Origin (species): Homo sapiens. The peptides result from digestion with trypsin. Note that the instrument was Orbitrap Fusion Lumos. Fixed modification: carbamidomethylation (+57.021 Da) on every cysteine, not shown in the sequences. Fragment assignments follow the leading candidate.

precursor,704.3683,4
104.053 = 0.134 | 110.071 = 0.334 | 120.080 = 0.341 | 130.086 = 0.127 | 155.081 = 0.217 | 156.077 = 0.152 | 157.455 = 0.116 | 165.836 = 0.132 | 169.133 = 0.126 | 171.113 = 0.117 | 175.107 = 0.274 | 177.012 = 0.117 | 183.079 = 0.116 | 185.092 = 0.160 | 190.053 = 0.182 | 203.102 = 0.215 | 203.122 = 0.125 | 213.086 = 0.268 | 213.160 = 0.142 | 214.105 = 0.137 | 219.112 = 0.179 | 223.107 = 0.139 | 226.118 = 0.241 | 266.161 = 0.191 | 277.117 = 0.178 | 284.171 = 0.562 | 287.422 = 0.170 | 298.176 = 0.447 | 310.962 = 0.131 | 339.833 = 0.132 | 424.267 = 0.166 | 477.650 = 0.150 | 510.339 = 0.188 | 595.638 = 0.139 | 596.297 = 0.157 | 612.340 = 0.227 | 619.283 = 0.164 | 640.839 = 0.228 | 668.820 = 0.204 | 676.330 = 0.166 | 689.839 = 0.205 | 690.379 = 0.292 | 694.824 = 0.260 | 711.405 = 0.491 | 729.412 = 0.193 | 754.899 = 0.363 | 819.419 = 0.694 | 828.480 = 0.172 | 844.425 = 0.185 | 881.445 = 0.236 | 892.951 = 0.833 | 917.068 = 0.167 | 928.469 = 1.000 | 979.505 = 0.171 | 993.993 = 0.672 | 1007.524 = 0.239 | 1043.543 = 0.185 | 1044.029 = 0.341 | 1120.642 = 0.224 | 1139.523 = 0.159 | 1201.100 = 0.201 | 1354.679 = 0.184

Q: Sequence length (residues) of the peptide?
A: 25 residues in total.

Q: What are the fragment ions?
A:
m/z 284.171: y2 +HK
m/z 510.339: y4 +LI
m/z 1120.642: y9
m/z 640.839: y10++ +C
m/z 690.379: y11++ +V
m/z 754.899: y12++ +E
m/z 819.419: y13++ +E
m/z 892.951: y14++ +F
m/z 595.638: y14+++
m/z 928.469: y15++ +A
m/z 993.993: y16++ +M
m/z 203.102: b2 +TT
m/z 729.412: b8
m/z 828.480: b9 +V
m/z 130.086: y1-NH3
m/z 266.161: y2-H2O
m/z 185.092: b2-H2O
m/z 298.176: b3-H2O
m/z 612.340: b7-H2O
m/z 711.405: b8-H2O
m/z 1201.100: b22-NH3++
m/z 175.107: a2
m/z 171.113: VA internal
m/z 213.160: LV internal
m/z 219.112: AF internal
m/z 277.117: FE internal
m/z 104.053: immonium M
m/z 110.071: immonium H
m/z 120.080: immonium F

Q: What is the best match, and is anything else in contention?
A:
1) TTLVAGSVVMAFEEVCPERIDLIHK, 99%